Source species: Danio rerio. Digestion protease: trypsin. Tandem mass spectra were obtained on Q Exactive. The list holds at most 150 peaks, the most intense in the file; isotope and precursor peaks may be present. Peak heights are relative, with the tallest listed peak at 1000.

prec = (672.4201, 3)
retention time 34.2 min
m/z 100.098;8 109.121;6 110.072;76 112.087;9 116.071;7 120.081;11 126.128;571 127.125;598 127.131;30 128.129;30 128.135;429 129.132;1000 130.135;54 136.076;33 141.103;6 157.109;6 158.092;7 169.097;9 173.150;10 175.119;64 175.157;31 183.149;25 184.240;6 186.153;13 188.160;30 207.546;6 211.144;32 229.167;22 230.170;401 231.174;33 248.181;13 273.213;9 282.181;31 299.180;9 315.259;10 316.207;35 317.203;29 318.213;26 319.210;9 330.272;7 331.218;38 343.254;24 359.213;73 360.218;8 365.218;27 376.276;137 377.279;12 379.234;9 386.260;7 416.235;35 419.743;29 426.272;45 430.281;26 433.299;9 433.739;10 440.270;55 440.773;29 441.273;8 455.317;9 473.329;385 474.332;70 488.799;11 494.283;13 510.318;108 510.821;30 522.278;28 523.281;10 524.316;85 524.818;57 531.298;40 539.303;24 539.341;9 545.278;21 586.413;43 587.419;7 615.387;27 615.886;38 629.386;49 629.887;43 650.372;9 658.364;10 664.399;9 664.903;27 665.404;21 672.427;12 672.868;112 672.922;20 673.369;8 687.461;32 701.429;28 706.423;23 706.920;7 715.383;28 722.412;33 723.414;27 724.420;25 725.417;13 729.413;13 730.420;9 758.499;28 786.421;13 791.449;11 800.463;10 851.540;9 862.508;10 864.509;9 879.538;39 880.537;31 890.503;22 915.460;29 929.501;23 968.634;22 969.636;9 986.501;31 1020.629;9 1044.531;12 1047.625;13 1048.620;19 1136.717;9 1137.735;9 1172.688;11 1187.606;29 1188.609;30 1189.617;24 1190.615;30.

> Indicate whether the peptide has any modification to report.
Yes, the following: a TMT 6/10/11-plex tag on the N-terminus, a TMT 6/10/11-plex tag on K3 and a TMT 6/10/11-plex tag on K12.

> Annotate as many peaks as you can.
126.128: reporter
127.125: reporter
127.131: reporter
128.129: reporter
128.135: reporter
129.132: reporter
130.135: reporter
136.076: Imm-Y
230.170: intact tag
231.174: intact tag iso1
282.181: int. APL
331.218: a1
359.213: b1
360.218: b1 iso1
376.276: y1
377.279: y1 iso1
379.234: int. PAPL
440.270: b3²⁺
440.773: b3²⁺ iso1
441.273: b3²⁺ iso2
455.317: y2-H2O
473.329: y2
474.332: y2 iso1
488.799: b4²⁺
494.283: a2
522.278: b2
523.281: b2 iso1
524.316: b5²⁺
524.818: b5²⁺ iso1
586.413: y3
587.419: y3 iso1
629.386: b7²⁺
629.887: b7²⁺ iso1
664.903: b8²⁺
665.404: b8²⁺ iso1
672.427: p³⁺
687.461: y4
706.423: b9-H2O²⁺
706.920: b9-H2O²⁺ iso1
758.499: y5
851.540: a3
862.508: b3-NH3
879.538: b3
880.537: b3 iso1
968.634: y7
969.636: y7 iso1
1047.625: b5
1136.717: y9

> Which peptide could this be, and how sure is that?
[+229.1629]-EYK[+229.1629]PAPLATLPK[+229.1629], probability 99%

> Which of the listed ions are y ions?
y1, y2, y3, y4, y5, y7 and y9.